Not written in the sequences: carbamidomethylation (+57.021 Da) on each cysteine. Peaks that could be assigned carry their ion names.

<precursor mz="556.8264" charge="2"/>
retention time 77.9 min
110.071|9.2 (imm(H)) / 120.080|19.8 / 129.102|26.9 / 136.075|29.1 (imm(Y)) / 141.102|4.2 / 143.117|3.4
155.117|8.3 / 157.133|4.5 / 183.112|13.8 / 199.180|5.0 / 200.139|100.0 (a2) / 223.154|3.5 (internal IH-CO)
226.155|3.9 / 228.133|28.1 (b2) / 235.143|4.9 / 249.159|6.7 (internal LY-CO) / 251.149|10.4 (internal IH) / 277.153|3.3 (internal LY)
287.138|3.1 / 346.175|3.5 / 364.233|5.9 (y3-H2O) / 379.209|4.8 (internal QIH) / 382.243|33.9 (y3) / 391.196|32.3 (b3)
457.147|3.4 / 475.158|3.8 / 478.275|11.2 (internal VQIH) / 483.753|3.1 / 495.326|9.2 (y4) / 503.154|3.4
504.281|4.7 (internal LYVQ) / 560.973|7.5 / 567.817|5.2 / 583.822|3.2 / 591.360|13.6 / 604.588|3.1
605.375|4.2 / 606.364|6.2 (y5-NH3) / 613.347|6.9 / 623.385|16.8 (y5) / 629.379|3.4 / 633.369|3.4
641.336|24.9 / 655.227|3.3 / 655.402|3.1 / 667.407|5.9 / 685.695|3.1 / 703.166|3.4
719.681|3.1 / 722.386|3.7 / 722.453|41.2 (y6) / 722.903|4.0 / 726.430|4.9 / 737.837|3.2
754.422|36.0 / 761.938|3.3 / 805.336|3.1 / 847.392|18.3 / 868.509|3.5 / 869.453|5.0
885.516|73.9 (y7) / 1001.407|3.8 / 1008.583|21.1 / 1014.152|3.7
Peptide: NLYVQIHLL
Chance of being right: 0.99
Other contenders: none
Mods: none
Elemental formula: C53H85N13O13
Precursor mass error: -0.7 ppm
Bonds covered: 5 of 8
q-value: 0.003
Observed mass: 1111.638 Da

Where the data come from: The peptides were analyzed without enzymatic digestion. Note that the instrument was Orbitrap Fusion Lumos.